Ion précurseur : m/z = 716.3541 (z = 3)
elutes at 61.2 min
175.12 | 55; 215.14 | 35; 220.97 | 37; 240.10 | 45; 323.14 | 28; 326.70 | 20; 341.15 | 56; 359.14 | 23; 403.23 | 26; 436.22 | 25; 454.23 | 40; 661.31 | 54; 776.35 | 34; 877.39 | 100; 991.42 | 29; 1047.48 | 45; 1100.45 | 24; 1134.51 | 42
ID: EQTIVIQSNSGLTDEEIDR
Probability correct: 0.90
Monoisotopic mass: 2146.0390 Da
Matched intensity: 69%
Protein: Chaperone protein DnaK (dnaK, Q04LY0)
Position in protein: 466-484
Precursor neutral mass: 2146.040 Da
Identified fragments:
175.12 | 55 "y1"; 215.14 | 35 "?"; 220.97 | 37 "?"; 240.10 | 45 "b2-H2O"; 323.14 | 28 "?"; 326.70 | 20 "?"; 341.15 | 56 "b3-H2O"; 359.14 | 23 "?"; 403.23 | 26 "y3"; 436.22 | 25 "?"; 454.23 | 40 "b4-H2O"; 661.31 | 54 "y5"; 776.35 | 34 "y6"; 877.39 | 100 "y7"; 991.42 | 29 "?"; 1047.48 | 45 "y9"; 1100.45 | 24 "?"; 1134.51 | 42 "y10"

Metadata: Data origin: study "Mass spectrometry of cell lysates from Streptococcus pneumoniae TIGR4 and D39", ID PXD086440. Species in the dataset: Streptococcus pneumoniae TIGR4 and Streptococcus pneumoniae D39. Enzyme used for proteolysis: trypsin. The measurements were made on Q Exactive HF.